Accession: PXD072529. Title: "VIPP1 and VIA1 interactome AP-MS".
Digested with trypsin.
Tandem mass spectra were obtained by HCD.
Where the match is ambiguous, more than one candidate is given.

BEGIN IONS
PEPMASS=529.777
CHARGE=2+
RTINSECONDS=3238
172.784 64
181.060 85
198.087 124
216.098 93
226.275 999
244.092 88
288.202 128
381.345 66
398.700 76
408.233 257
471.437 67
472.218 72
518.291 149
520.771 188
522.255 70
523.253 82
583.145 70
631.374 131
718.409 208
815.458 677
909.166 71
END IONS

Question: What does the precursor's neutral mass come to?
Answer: First m/z − 1.00728, then × 2: 1057.539 Da.

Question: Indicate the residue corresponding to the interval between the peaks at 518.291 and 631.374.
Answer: The two peaks differ by 113.083; this matches leucine or isoleucine (L/I), residue mass 113.084.

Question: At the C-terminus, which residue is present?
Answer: Arginine, symbol R.

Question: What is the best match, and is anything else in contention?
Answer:
  QDPSLTELR, 99%

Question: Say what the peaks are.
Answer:
mz,ion
216.098,a2
244.092,b2
288.202,y2
408.233,y7(2+)
518.291,y4
520.771,precursor-H2O(2+)
523.253,b5-H2O
631.374,y5
718.409,y6
815.458,y7

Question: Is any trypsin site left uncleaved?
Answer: No missed sites.

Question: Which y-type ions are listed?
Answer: y2, y4, y5, y6 and y7.